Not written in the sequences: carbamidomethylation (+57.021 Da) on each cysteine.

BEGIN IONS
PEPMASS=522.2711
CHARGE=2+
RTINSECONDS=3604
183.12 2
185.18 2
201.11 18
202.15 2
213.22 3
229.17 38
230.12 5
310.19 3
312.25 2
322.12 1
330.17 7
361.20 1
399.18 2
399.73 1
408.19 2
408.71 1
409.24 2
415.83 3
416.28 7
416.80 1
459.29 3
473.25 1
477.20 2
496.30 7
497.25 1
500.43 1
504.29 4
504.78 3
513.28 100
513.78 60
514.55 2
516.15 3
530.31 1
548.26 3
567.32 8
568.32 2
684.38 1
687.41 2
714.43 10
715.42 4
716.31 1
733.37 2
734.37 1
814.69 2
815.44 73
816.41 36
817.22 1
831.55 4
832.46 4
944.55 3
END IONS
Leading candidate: VETFASVYK
Chance of being right: 99%
Modified residues: none | Molecular formula: C49H74N10O15 | Theoretical neutral mass: 1042.5335 Da | Precursor mass error: -5.6 ppm | Share of listed intensity explained: 71% | Bonds covered: 6 of 8 | Taxon: Prymnesium parvum | Precursor neutral mass: 1042.528 Da | Order taken from the database: S6-V7, Y8-K9
Identified fragments:
y2	310.19
y4	496.30
y5	567.32
y6	714.43
y7	815.44
y8	944.55
b2	229.17
b3	330.17
b4	477.20
b5	548.26
b4-H2O	459.29
a2	201.11
precursor-H2O++	513.28
y4 13C	497.25
y5 13C	568.32
y6 13C	715.42
y7 13C	816.41

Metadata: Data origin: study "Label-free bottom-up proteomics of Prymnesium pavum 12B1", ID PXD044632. The specimen is from Prymnesium parvum. Protein cleavage by trypsin. Peptides were fragmented with CID and the spectra were recorded on Orbitrap Fusion. The fragment scans are low resolution (about ±0.5 m/z).